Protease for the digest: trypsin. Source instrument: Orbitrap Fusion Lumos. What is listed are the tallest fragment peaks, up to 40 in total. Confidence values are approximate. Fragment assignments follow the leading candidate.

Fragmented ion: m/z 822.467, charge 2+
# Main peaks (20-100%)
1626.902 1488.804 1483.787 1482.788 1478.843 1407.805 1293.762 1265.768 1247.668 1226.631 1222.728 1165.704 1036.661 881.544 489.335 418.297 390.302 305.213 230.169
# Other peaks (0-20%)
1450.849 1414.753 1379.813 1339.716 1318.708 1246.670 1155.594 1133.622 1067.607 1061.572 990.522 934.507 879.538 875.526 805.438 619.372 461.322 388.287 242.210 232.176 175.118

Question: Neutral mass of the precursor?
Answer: It comes to 1642.919 Da, via (m/z − 1.00728) × 2.

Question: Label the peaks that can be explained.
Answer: whole tag 305.21, a1 390.30, b1 418.30, b2 489.34, int(AK(+304.21)D) 619.37, b4 1036.66, y8 1155.59, b5 1165.70, b6 1222.73, y9 1226.63, a7 1265.77, b7 1293.76, a8 1379.81, b8 1407.81, a9 1450.85, b9 1478.84

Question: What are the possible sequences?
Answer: (+304.21)-IAK(+304.21)DEGANAF
How sure: 99%

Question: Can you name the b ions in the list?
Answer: b1, b2, b4, b5, b6, b7, b8 and b9.